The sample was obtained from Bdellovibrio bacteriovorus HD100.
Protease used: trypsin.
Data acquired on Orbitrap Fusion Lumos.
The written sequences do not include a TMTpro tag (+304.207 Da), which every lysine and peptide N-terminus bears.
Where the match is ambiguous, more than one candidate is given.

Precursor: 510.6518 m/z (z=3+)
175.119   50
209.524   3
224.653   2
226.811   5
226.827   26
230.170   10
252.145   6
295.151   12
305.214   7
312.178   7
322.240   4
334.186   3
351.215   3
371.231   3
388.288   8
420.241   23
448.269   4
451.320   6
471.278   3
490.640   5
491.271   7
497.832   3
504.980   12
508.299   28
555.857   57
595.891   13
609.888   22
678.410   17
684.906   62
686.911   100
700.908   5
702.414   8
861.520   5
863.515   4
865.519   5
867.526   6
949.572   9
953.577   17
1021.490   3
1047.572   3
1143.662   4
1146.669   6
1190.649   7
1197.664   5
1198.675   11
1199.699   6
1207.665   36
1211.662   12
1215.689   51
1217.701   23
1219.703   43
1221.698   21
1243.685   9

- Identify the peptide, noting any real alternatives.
  #1 DGLKPVHR (fairly confident, 95%)

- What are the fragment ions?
  175.119,y1
312.178,y2
508.299,y4
555.857,y7++
420.241,b1
609.888,b6++
295.151,y2-NH3
491.271,y4-NH3
504.980,precursor-NH3+++
334.186,internal-PVH
305.214,intact tag

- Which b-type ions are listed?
  b1 and b6.

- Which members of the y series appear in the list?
  y1, y2, y4 and y7.

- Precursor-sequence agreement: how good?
  The calculated m/z equals 510.6518; accordingly, the error equals +0.1 ppm.